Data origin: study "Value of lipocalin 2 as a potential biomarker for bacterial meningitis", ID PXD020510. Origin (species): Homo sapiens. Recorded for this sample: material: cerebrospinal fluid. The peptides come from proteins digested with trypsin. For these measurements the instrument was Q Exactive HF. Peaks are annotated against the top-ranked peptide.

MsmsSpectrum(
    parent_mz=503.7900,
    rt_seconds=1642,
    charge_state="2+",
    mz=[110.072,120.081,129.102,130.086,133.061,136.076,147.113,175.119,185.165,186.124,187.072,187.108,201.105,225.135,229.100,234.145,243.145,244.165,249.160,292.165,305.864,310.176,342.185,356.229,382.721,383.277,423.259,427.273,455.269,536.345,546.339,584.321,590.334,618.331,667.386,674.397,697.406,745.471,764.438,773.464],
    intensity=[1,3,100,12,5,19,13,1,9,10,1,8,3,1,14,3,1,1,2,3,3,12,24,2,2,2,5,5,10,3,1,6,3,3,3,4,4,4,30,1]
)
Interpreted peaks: 129.102 (y1-H2O), 764.438 (y6), 342.185 (PMI internal), 136.076 (imm. Y), 147.113 (y1), 130.086 (y1-NH3), 310.176 (y2), 455.269 (PMII internal), 584.321 (b6), 423.259 (y3), 697.406 (b7), 536.345 (y4), 667.386 (y5), 618.331 (PMIIY internal), 292.165 (y2-H2O), 382.721 (y6²⁺), 243.145 (b3), 225.135 (b3-H2O)
Best hit: GGKPMIIYK (99%)
Mods: none
Mass error: -2.7 ppm
Species: Homo sapiens
Cleavage: one end was not made by the enzyme